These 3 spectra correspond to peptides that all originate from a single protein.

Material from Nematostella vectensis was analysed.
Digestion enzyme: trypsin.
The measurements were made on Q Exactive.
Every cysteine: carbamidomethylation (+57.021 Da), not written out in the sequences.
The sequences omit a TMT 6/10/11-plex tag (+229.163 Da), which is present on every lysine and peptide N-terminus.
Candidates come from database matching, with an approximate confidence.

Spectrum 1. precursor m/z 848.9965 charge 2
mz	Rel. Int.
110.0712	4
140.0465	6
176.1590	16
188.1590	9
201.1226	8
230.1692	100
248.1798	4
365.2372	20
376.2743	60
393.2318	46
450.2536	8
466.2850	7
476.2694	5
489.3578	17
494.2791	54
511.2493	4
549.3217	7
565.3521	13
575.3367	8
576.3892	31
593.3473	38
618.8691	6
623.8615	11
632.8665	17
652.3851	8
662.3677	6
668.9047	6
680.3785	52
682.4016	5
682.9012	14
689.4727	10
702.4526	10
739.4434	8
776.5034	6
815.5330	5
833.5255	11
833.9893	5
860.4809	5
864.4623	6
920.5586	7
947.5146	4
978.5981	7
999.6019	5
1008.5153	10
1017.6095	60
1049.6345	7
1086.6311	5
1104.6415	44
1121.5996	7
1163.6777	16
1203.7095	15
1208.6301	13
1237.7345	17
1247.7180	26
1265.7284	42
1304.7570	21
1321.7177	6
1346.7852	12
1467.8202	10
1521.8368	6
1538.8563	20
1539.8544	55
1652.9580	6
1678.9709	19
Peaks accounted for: y1 376.2743 | y2 489.3578 | y3 576.3892 | y4 689.4727 | y5 776.5034 | y6 833.5255 | y7 920.5586 | y8 1017.6095 | y9 1104.6415 | y10 1203.7095 | y11 1304.7570 | b1 393.2318 | b2 494.2791 | b3 593.3473 | b4 680.3785 | b6 864.4623 | b8 1008.5153 | b9 1121.5996 | b10 1208.6301 | b11 1321.7177 | y8-H2O 999.6019 | y9-H2O 1086.6311 | b2-H2O 476.2694 | b3-H2O 575.3367 | b4-H2O 662.3677 | a1 365.2372 | a2 466.2850 | a3 565.3521 | a4 652.3851 | internal TV 201.1226 | cleaved tag 230.1692
Proposed peptides:
* YTVSPSGSLSIK (secure)

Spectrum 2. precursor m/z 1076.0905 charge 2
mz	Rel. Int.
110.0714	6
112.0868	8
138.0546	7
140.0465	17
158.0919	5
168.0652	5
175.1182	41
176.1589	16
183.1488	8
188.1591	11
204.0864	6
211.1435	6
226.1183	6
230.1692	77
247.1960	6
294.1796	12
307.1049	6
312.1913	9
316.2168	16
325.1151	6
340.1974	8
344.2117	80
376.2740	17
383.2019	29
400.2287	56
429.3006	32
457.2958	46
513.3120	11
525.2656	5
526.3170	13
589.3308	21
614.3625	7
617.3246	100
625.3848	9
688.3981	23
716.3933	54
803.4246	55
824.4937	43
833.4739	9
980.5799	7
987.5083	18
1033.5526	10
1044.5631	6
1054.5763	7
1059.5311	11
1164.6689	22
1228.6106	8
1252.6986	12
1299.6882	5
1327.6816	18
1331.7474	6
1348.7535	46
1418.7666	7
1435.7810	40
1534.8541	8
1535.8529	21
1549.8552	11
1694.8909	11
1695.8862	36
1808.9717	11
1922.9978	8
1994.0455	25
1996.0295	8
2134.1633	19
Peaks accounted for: y1 175.1182 | y4 400.2287 | y5 513.3120 | y6 614.3625 | y8 824.4937 | y10 980.5799 | y12 1164.6689 | y14 1348.7535 | y15 1435.7810 | y16 1534.8541 | y17 1694.8909 | b1 344.2117 | b2 457.2958 | b3 617.3246 | b4 716.3933 | b5 803.4246 | b7 987.5083 | b10 1228.6106 | b11 1327.6816 | y1-NH3 158.0919 | y4-NH3 383.2019 | y15-NH3 1418.7666 | a1 316.2168 | a2 429.3006 | a3 589.3308 | a4 688.3981 | a11 1299.6882 | internal PI-CO 183.1488 | internal PI 211.1435 | internal PGA 226.1183 | internal PIT-H2O 294.1796 | internal PIT 312.1913 | internal PSPSGV 525.2656 | Imm-R-NH3 112.0868 | cleaved tag 230.1692
Proposed peptides:
* NLCVSPSPSGVPITLPGAR (secure)

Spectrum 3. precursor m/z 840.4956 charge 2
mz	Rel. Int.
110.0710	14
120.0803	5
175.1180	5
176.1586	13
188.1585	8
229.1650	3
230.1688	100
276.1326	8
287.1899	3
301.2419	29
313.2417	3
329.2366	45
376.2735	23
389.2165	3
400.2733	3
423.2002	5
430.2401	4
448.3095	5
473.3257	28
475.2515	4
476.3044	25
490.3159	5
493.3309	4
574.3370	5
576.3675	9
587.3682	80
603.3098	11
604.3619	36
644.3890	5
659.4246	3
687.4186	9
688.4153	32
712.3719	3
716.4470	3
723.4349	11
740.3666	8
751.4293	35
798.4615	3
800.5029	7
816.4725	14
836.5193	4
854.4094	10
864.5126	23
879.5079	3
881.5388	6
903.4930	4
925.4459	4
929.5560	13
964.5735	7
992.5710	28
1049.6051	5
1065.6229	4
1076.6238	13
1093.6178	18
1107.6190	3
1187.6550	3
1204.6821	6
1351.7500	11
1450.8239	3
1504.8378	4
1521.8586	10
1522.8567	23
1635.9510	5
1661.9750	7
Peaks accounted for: y1 376.2735 | y2 490.3159 | y3 587.3682 | y4 688.4153 | y5 816.4725 | y6 929.5560 | y7 1076.6238 | y8 1204.6821 | y9 1351.7500 | b1 329.2366 | b2 476.3044 | b3 604.3619 | b4 751.4293 | b5 864.5126 | b6 992.5710 | b7 1093.6178 | y5-H2O 798.4615 | y8-NH3 1187.6550 | a1 301.2419 | a2 448.3095 | a3 576.3675 | a4 723.4349 | a5 836.5193 | a6 964.5735 | a7 1065.6229 | internal FQ 276.1326 | internal QFL 389.2165 | internal FQF 423.2002 | Imm-F 120.0803 | cleaved tag 230.1688
Proposed peptides:
* VFQFLQTPNK (secure)

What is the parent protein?
Uncharacterized protein (NEMVEDRAFT_v1g197457, A7RI46).

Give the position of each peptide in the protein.
YTVSPSGSLSIK (119-130), NLCVSPSPSGVPITLPGAR (259-277), VFQFLQTPNK (682-691).

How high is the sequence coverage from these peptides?
The coverage comes to 41 of 811 residues, or 5%.